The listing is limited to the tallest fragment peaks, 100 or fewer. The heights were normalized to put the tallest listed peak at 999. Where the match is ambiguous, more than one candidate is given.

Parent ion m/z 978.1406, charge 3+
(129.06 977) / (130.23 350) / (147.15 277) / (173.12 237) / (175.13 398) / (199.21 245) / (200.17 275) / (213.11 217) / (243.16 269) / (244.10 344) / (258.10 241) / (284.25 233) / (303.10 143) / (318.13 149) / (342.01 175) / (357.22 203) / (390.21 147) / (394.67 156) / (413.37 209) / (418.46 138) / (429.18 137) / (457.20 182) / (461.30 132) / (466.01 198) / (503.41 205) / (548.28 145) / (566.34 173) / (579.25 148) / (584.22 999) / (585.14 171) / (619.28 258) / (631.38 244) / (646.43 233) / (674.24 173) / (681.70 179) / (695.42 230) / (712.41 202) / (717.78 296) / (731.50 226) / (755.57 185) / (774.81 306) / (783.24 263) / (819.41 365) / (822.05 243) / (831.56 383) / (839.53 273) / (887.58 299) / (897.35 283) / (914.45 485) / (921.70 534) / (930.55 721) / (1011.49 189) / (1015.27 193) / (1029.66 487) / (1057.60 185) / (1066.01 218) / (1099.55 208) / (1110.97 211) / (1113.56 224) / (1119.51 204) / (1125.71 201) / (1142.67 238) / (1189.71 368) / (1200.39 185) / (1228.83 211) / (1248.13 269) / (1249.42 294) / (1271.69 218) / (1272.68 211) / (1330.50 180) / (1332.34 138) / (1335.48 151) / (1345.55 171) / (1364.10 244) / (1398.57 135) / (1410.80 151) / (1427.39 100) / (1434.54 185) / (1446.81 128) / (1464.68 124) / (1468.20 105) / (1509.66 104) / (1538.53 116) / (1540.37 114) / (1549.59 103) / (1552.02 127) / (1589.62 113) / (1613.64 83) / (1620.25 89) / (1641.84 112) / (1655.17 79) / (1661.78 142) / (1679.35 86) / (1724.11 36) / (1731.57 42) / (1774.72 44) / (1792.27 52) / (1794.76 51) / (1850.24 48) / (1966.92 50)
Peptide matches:
#1 AMDEMNGKELEGENIEIVFAKPPDQK [0.99]
Monoisotopic mass: 2931.3994 Da
Error: +0.2 ppm
Bond coverage: 14 of 25
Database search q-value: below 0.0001
Protein: MGC78820 protein (syncrip.S, Q6NS22)
Location: 391-416
Organism: Xenopus laevis
Observed mass: 2931.400 Da
Labelled peaks: 584.22 y5, 129.06 y1-H2O, 930.55 y8, 1029.66 y9, 175.13 a2, 831.56 b15++, 244.10 y4++, 774.81 b14++, 717.78 b13++, 147.15 y1, 783.24 y7, 258.10 y2-NH3, 1142.67 y10, 695.42 y6-NH3, 1271.69 y11, 1272.68 y11 isotope, 1110.97 b20++, 1119.51 b10, 712.41 y6, 1125.71 y10-NH3, 466.01 y8++, 1011.49 y9-H2O, 1434.54 b13, 674.24 b6-H2O, 566.34 y5-H2O, 585.14 y5 isotope, 318.13 b3, 390.21 y3, 1661.78 b15, 429.18 b4-H2O

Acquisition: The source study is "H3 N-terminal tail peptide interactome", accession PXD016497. Sample organism: Xenopus laevis. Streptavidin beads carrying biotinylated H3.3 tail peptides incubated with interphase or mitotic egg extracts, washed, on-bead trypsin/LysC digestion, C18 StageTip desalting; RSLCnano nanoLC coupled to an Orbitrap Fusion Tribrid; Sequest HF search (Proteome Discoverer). The sample: material: egg extract; extract: biotinylated H3.3 N-terminal tail peptide pull-down, streptavidin beads. Proteolytic enzyme: trypsin. The method of fragmentation was HCD. Fragments were measured at unit resolution, so match them within 0.5 m/z.